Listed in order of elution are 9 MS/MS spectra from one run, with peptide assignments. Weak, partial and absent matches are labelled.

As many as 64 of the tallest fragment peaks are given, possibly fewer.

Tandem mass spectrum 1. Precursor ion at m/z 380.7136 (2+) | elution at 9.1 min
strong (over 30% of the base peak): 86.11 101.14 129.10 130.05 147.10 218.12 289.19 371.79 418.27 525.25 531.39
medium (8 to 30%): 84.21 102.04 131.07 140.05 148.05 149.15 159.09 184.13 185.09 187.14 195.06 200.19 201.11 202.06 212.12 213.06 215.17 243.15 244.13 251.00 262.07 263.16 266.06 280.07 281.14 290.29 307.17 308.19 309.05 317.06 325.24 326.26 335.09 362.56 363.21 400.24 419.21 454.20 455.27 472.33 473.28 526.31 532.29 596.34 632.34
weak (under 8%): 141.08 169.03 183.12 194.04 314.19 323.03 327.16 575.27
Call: QTLEAAK (secure, 98%)
Chemical formula: C32H57N9O12
Bond coverage: 6 of 6
Protein: 1-deoxy-D-xylulose 5-phosphate reductoisomerase (dxr, B8I6D9)
Assigned peaks: imm. L/I 86.11 | a1 101.14 | y1-H2O 129.10 | y1 147.10 | y2-H2O 200.19 | b2-H2O 212.12 | y2 218.12 | y3 289.19 | b3-H2O 325.24 | b3-NH3 326.26 | prec-H2O 2+ 371.79 | y4-H2O 400.24 | y4 418.27 | y4 isotope 419.21 | b4-H2O 454.20 | b4 472.33 | b5-H2O 525.25 | b5-H2O isotope 526.31 | y5 531.39 | y5 isotope 532.29 | b6-H2O 596.34 | y6 632.34

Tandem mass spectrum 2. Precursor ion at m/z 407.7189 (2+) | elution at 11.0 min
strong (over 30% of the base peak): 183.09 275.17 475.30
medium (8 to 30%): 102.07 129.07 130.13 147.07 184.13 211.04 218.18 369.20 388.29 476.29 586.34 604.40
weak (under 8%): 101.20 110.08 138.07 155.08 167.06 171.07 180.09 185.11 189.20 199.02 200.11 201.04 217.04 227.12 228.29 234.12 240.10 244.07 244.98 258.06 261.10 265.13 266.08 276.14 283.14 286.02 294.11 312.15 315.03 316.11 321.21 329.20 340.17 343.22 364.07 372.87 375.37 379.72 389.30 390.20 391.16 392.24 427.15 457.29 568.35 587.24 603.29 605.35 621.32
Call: [-17.0265]-QVTLDQK (favoured, 80%)
Assigned peaks: y1-H2O 129.07 | y1 147.07 | a2 183.09 | b2 211.04 | y2 275.17 | b3-H2O 294.11 | b3 312.15 | y3 390.20 | y5-H2O 586.34 | y5 604.40 | y5 isotope 605.35

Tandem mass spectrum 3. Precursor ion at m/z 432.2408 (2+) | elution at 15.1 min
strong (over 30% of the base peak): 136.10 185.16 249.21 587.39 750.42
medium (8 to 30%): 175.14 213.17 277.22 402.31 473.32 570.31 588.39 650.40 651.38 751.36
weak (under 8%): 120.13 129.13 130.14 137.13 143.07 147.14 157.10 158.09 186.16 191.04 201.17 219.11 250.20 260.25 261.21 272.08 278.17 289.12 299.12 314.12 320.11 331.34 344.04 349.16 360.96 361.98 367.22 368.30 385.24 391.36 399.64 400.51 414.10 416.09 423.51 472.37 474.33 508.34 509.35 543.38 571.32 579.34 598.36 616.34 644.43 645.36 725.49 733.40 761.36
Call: IYNALNR (secure, 98%)
Chemical formula: C38H62N12O11
Bond coverage: 6 of 6
Protein: Probable pectate lyase C (Ccel_1656, B8I2L4)
Assigned peaks: imm. Y 136.10 | y1-H2O 157.10 | y1-NH3 158.09 | y1 175.14 | a2 249.21 | b2 277.22 | y2 289.12 | y3-NH3 385.24 | b3 391.36 | y3 402.31 | y4 473.32 | y4 isotope 474.33 | y5-NH3 570.31 | y5-NH3 isotope 571.32 | y5 587.39 | y5 isotope 588.39 | y6-NH3 733.40 | y6 750.42 | y6 isotope 751.36

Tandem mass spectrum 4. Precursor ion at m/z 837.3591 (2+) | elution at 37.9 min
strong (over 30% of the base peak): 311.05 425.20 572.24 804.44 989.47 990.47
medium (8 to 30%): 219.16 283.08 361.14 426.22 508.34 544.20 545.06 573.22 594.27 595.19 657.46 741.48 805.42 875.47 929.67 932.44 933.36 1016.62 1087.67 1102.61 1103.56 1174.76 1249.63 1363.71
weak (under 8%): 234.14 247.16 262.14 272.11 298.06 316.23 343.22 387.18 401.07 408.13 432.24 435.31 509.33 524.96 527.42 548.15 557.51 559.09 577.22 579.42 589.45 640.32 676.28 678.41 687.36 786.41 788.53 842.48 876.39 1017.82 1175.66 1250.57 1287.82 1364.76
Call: unassigned

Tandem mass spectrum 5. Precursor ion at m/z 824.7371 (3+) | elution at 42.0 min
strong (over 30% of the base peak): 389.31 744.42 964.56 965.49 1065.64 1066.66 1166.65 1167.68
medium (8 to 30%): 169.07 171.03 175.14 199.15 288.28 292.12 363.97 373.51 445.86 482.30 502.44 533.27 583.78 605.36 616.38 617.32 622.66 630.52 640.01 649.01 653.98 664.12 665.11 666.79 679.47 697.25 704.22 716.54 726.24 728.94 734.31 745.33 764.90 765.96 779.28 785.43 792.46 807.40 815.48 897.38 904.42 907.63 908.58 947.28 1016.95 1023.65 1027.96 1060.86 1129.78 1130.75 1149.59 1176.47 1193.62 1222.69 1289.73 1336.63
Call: NMTFRWFGEKDDSISLEQIR (outside chance, 35%)
Assigned peaks: y1 175.14 | y2 288.28 | y6 2+ 373.51 | b16 2+ 964.56 | b19 2+ 1149.59

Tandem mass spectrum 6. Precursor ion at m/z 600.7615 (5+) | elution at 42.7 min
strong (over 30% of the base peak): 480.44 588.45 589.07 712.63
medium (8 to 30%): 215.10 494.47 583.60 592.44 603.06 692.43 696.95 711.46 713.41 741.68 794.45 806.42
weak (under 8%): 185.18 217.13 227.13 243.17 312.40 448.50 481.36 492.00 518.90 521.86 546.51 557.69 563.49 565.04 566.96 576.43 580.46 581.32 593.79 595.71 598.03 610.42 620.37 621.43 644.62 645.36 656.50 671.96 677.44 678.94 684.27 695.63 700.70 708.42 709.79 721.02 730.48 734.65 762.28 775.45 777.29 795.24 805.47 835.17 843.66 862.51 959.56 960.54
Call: unassigned

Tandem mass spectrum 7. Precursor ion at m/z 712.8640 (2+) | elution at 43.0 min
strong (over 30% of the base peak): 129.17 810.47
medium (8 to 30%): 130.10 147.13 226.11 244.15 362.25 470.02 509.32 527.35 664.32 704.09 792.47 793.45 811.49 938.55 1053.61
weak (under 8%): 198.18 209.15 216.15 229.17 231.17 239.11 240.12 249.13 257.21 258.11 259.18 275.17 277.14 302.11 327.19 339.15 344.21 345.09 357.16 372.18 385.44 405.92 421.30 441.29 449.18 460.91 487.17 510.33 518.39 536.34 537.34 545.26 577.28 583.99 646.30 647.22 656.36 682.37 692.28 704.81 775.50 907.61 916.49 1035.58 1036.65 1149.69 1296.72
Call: not identified

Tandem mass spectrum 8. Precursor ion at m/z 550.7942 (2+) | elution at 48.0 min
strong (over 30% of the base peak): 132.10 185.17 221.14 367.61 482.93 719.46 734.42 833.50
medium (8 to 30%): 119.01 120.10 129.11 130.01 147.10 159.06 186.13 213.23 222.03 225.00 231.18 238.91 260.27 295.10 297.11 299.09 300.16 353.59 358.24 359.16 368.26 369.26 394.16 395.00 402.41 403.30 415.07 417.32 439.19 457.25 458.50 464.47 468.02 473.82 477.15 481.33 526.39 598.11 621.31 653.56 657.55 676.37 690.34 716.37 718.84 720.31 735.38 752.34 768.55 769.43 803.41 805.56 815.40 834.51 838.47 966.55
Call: unassigned

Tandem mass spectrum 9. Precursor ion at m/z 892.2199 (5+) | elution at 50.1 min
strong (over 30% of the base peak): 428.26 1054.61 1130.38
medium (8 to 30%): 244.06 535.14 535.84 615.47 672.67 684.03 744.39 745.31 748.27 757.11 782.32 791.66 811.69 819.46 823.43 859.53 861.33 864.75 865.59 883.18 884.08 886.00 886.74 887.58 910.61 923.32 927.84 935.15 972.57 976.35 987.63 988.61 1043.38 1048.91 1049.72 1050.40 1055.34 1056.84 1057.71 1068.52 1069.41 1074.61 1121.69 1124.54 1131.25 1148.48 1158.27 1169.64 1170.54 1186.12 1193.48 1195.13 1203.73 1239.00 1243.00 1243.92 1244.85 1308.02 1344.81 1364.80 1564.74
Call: no peptide assigned

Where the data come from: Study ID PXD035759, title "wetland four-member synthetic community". A four-species synthetic wetland community (cellulolytic fermenter, sulfate reducer, hydrogenotrophic and acetoclastic methanogens) was grown on cellulose for 7 days, with or without daily sulfate addition, to study cross-feeding and the response to sulfate intrusion. Conditions of this sample: organism: Ruminiclostridium cellulolyticum + Desulfovibrio vulgaris + Methanospirillum hungatei + Methanosaeta concilii; strain: H10 + Hildenborough + JF-1 + GP6; material: cells (quad-culture cell pellet); medium: modified VM medium with 10 g/L cellulose. Protease: trypsin. Spectra from LTQ Orbitrap Elite, fragmentation method HCD. MS2 resolution: low (0.5 m/z tolerance).